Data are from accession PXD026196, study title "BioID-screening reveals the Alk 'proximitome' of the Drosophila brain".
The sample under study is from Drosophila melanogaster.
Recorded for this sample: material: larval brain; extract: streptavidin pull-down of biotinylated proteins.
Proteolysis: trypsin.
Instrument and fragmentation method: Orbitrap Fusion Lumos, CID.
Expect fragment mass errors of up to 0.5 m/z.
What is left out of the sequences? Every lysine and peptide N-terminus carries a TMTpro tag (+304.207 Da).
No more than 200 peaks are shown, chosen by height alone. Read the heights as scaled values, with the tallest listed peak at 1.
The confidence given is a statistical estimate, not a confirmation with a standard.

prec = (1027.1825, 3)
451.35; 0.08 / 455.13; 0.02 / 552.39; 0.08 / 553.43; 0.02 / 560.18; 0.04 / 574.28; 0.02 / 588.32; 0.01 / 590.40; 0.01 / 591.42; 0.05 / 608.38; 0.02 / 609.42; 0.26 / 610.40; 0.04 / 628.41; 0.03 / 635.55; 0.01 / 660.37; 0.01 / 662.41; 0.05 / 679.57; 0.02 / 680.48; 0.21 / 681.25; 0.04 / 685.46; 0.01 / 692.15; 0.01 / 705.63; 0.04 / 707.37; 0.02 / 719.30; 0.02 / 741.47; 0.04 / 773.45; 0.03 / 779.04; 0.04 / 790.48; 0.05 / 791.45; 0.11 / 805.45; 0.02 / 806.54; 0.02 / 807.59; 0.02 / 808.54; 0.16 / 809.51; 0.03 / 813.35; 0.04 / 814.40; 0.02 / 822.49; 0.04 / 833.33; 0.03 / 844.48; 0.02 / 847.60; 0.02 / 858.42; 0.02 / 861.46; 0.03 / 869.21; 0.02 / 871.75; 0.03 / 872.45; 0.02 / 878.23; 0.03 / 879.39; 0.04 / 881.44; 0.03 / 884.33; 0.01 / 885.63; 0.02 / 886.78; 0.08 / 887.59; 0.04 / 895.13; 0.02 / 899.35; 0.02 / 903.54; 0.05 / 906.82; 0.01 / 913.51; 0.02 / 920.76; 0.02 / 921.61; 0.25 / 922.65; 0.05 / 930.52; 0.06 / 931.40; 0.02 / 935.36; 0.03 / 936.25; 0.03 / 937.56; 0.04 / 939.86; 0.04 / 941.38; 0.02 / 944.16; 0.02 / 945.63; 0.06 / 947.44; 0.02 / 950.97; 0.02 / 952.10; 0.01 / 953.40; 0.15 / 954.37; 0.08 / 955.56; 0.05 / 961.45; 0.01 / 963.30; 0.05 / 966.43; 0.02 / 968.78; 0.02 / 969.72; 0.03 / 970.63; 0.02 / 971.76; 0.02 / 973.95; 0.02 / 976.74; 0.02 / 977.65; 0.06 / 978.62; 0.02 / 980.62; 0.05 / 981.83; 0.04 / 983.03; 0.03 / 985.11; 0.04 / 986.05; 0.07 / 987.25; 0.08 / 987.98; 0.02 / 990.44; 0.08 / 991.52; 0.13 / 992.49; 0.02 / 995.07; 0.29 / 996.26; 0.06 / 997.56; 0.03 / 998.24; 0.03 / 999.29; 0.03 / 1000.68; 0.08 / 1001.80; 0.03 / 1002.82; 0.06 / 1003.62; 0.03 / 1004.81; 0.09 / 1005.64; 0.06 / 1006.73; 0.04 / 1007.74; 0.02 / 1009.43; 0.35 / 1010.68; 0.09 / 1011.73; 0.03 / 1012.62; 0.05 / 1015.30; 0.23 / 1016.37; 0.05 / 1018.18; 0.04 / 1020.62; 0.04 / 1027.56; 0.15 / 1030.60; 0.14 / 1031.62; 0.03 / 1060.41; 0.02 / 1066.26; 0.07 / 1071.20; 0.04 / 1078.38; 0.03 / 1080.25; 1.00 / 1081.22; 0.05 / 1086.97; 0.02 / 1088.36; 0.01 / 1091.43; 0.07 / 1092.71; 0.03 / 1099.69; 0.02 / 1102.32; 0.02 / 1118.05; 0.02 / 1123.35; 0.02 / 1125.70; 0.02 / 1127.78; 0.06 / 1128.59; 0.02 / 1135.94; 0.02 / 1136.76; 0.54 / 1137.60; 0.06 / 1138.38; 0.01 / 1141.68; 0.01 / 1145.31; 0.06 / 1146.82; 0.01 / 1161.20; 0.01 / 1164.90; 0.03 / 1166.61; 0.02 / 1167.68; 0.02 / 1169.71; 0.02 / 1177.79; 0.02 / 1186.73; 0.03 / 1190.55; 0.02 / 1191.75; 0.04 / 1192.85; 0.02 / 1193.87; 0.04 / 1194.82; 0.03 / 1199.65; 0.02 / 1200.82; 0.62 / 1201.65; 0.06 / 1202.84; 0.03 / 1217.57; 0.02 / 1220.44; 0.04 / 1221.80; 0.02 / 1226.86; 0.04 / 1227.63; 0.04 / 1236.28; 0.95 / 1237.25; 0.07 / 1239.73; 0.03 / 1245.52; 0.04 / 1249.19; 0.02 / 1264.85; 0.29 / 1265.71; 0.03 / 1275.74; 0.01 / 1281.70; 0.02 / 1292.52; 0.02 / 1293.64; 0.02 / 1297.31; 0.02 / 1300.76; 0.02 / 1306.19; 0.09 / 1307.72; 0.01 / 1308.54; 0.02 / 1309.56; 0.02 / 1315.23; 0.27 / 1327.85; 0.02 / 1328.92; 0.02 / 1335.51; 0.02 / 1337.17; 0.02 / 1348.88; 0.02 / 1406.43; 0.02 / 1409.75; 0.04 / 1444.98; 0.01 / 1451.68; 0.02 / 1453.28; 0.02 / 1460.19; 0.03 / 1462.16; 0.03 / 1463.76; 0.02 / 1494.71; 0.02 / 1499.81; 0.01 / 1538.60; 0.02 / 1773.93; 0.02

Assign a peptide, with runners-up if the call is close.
{"SVHGEYTDTDFSESEAVLQAGTK": "99%"}

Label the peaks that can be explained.
b17^2 (1080.25); b20^2 (1236.28); b19^2 (1200.82); b18^2 (1136.76); b21^2 (1264.85); b15^2 (995.07); b22^2 (1315.23); y3 (609.42); y6 (921.61); y4 (680.48); y5 (808.54); b16^2 (1030.60); y5-NH3 (791.45); b22-H2O^2 (1306.19); y1 (451.35); y2 (552.39); y6 13C (922.65); y5-H2O (790.48); y3-H2O (591.42); y4-H2O (662.41); y7 (1020.62); b10 (1409.75); y5 13C (809.51); b3 (628.41); y2 13C (553.43)

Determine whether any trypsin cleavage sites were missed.
No.

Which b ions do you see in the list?
b3, b10, b15, b16, b17, b18, b19, b20, b21 and b22.

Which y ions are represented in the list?
y1, y2, y3, y4, y5, y6 and y7.